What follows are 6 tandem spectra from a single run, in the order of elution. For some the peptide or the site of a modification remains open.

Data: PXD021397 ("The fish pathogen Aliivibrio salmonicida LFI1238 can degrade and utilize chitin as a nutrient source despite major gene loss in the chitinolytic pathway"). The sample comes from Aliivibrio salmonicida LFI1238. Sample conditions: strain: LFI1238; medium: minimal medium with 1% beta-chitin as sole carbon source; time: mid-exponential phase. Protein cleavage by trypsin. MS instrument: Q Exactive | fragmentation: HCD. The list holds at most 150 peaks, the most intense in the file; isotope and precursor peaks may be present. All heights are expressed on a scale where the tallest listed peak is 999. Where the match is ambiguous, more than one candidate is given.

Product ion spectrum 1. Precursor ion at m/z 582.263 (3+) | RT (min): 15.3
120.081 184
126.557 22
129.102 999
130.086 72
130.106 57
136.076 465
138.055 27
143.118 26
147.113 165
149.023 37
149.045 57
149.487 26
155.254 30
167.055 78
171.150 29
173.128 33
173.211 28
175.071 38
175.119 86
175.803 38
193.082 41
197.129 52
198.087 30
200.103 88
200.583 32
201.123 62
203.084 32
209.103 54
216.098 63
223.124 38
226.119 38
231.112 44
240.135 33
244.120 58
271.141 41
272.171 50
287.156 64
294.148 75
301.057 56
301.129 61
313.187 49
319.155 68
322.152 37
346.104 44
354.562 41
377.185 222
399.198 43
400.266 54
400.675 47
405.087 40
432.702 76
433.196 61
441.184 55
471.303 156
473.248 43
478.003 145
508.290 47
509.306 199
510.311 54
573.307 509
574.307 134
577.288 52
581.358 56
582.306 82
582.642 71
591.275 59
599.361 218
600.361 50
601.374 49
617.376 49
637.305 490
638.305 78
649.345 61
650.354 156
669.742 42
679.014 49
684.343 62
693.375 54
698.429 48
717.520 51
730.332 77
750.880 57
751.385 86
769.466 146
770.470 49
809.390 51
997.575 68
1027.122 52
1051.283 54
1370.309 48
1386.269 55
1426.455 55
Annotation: none made
Candidate sequences: no peptide assigned

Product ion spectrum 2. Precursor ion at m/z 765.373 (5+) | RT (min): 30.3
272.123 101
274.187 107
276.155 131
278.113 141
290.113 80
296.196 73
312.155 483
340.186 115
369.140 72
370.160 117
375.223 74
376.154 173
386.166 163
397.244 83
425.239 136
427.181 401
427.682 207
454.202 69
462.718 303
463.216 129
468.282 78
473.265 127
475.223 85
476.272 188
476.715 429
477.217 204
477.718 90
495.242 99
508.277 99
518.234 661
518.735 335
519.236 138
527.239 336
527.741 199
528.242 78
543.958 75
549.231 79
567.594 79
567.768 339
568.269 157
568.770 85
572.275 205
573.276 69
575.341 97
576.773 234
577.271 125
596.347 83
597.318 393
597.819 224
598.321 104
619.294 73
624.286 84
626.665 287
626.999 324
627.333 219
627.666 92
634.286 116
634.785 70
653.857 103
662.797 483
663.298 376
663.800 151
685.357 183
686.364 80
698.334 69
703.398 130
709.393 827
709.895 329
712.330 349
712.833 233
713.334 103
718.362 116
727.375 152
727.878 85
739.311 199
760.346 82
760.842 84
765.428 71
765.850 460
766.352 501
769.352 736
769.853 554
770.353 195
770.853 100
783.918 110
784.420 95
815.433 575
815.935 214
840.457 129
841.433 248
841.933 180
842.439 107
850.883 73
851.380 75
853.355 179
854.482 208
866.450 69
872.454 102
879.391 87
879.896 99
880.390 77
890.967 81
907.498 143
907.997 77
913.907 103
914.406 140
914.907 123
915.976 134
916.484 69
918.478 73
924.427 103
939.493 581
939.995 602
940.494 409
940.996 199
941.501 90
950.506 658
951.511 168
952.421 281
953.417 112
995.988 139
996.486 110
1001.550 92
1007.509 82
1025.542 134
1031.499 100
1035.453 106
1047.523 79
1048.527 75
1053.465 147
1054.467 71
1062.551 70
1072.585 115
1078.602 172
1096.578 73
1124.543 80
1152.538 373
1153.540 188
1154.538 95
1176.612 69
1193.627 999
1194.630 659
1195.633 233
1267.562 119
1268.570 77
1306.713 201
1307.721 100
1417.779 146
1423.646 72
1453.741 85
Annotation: none made
Candidate sequences: not identified

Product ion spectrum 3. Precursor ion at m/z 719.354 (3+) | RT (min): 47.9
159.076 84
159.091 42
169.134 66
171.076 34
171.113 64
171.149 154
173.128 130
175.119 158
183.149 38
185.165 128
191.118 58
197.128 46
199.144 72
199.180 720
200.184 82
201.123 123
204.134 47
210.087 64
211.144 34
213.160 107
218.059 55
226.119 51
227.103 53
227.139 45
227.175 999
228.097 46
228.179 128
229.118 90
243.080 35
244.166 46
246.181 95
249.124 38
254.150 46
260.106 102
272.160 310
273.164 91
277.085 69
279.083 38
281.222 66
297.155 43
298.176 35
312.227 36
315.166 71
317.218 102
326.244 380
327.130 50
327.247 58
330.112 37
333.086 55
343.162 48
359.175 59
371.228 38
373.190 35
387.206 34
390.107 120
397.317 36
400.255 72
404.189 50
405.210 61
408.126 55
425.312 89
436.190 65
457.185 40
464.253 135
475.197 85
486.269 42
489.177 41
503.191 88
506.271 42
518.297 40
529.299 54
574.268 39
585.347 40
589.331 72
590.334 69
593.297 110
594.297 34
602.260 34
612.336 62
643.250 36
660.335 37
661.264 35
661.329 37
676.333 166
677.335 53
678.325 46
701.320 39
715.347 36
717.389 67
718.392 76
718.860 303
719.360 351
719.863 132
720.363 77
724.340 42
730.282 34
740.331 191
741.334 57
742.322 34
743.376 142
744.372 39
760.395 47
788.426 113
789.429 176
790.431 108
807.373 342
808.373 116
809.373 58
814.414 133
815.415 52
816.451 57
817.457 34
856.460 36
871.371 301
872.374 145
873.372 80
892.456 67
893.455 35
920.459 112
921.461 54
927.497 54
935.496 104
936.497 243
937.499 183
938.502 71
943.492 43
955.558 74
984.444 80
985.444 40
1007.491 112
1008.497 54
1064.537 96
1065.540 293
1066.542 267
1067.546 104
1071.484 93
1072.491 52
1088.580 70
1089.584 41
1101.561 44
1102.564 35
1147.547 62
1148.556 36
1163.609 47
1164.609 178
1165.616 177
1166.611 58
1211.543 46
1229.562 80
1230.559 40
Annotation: none made
Candidate sequences: unknown
A peptide near this m/z would explain some peaks: TGIVEFAQALTER, charge 2, m/z 717.88; its peaks: b2 159.08, y1 175.12, b3 272.16, b4 371.23, y3 405.21, y4 518.30, y5 589.33, y6 717.39, y7 788.43, y8 935.50, y9 1064.54, y10 1163.61

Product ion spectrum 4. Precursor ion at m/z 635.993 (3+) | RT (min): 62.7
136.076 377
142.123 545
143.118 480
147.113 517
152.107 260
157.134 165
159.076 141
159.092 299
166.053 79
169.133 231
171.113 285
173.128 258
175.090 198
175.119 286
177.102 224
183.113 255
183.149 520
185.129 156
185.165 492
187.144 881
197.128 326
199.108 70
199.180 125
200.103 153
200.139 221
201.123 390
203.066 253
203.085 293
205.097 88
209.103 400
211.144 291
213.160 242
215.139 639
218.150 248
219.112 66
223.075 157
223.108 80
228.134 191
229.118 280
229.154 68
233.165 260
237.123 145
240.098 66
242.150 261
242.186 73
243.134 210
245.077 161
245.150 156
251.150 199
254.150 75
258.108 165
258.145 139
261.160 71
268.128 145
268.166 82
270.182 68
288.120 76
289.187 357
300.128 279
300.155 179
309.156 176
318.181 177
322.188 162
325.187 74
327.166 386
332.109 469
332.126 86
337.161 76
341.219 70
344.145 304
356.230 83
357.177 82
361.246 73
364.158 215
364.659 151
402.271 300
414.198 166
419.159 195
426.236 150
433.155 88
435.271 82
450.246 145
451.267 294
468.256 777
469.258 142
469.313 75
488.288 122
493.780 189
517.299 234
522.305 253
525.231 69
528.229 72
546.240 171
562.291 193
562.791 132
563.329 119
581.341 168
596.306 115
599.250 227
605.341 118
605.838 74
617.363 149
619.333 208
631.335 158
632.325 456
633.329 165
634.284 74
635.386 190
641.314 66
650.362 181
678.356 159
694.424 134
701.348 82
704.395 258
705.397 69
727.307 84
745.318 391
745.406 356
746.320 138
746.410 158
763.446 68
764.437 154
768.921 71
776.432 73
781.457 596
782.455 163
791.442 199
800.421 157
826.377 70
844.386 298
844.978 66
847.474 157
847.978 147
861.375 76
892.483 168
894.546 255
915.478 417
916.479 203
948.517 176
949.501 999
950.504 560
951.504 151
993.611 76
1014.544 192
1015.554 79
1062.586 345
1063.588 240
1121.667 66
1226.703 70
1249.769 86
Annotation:
147.11  y1
175.09  a2
200.14  y2-H2O
201.12  y2-NH3
203.09  b2
218.15  y2
289.19  y3
332.13  b3
402.27  y4
419.16  b4
517.30  y5
599.25  b6-H2O
631.34  y6
727.31  b7-H2O
745.32  b7
746.32  b7 M+1
826.38  b8-H2O
844.39  b8
948.52  y9
Candidate sequences:
  MAESPTQVLGFLNDLAAK isolated at M+1 (probable)
Another precursor seems to contribute: LTSDEIKQVISLIHAQL, charge 3, m/z 636.70; its peaks: b2 215.14, y4 468.26, b5 546.24, y5 581.34, y6 694.42, y7 781.46, y8 894.55, b8 915.48, y9 993.61, b9 1014.54, y10 1121.67, y11 1249.77

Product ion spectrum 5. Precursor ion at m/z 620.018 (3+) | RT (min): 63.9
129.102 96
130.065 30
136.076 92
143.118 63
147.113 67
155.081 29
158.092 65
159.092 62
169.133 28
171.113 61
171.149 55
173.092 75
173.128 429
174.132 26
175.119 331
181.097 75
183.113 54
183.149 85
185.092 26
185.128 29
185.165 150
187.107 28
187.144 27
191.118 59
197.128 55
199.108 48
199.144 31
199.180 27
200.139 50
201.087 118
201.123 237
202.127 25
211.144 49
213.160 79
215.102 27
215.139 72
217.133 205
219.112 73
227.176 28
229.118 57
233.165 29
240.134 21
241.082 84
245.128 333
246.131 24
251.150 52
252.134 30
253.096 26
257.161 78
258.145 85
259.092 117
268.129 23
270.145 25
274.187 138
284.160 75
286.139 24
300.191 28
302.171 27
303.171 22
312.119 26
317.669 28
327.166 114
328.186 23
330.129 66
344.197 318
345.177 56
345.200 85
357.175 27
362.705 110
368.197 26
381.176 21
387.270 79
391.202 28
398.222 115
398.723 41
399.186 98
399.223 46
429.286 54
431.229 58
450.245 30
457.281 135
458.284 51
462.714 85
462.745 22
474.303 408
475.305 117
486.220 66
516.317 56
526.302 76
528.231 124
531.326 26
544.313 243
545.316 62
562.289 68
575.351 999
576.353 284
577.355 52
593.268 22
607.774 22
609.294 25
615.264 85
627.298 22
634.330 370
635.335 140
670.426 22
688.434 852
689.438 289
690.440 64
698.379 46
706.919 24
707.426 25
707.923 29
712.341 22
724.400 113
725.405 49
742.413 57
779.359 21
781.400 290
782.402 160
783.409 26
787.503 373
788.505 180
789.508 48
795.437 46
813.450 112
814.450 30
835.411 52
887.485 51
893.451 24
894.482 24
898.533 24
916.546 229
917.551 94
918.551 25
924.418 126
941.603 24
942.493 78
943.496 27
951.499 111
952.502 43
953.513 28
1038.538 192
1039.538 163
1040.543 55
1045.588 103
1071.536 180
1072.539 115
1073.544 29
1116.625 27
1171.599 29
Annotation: none made
Candidate sequences: no confident match

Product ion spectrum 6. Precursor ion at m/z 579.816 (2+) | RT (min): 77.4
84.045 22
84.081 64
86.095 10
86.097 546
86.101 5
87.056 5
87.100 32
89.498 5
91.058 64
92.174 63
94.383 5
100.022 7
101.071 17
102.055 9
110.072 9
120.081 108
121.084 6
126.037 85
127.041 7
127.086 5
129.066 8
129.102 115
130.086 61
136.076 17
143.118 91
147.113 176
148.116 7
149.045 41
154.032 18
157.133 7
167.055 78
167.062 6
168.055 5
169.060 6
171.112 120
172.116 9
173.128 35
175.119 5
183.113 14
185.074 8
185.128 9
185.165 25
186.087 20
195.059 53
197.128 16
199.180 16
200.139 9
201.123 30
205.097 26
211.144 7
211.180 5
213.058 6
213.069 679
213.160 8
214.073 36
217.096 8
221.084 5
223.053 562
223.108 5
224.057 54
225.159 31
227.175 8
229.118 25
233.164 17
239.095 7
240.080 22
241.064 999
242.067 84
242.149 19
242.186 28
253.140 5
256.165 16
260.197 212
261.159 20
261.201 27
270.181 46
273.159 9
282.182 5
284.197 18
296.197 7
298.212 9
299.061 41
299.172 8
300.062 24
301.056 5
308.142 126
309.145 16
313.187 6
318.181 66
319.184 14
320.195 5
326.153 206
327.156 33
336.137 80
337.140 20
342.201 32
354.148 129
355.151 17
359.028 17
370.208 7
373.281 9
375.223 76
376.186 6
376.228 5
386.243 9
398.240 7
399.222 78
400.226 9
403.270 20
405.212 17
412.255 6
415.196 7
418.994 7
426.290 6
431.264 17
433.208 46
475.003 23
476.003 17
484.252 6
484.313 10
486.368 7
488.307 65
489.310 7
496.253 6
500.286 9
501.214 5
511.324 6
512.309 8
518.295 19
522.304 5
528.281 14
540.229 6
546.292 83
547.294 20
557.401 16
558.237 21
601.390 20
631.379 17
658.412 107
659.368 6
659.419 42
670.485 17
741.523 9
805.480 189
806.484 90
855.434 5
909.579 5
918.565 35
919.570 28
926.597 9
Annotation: none made
Candidate sequences: no reliable match
A peptide near this m/z would explain some peaks: VAVIGAAGGIGQALALLLK, charge 3, m/z 579.03; its peaks: y1 147.11, b2 171.11, y2 260.20, b3 270.18, y3 373.28, y4 486.37, b6 511.32, y5 557.40, y6 670.49, y7 741.52, y9 926.60